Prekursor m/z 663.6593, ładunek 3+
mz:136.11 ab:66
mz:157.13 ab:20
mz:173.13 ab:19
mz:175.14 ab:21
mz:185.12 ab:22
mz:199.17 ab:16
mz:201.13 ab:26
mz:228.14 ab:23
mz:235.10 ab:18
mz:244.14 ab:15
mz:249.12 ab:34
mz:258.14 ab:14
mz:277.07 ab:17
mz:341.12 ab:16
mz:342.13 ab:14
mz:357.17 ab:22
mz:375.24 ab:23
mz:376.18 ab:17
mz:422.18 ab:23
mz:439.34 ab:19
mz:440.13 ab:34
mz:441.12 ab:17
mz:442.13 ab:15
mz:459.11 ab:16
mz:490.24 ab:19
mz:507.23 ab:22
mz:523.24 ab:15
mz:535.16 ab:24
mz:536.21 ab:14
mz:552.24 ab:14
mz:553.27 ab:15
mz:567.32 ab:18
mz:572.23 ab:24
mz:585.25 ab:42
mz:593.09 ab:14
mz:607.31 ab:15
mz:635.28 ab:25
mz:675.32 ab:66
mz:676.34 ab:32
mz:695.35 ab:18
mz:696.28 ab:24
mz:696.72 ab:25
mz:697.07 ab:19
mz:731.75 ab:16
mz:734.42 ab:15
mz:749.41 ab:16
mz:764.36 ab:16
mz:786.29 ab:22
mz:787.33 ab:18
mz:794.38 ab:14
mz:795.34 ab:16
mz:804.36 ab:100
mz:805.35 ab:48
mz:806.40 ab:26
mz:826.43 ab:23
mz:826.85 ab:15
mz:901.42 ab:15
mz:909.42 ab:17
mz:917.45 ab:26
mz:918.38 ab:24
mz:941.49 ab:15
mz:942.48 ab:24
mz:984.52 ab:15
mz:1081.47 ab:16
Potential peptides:
* EFYLVQEYIEGQDISR: 99%
Modifications: none
Formula: C90H133N21O30
Monoisotopic mass: 1987.9527 Da
Explained intensity: 41%
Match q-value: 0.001
Precursor neutral mass: 1987.956 Da
Residues whose order the peaks leave open: E1-F2, V5-E7, G11-Q12, I14-S15
Peak assignments:
136.11: imm Y
157.13: y1-18
175.14: y1
244.14: y2-18
249.12: a2
277.07: b2
357.17: y3-18
375.24: y3
422.18: b3-18
440.13: b3
490.24: y4
553.27: b4
675.32: y6
676.34: y6 isotope
804.36: y7
805.35: y7 isotope
909.42: b7
917.45: y8

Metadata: Sample: Trichodesmium erythraeum IMS101. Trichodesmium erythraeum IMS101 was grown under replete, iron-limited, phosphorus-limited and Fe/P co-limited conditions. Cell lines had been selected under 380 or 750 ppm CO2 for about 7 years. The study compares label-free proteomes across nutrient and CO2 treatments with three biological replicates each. Experimental condition: strain: IMS101. Proteins were digested with trypsin. Spectra from Orbitrap Fusion. Fragments were measured at unit resolution, so match them within 0.5 m/z.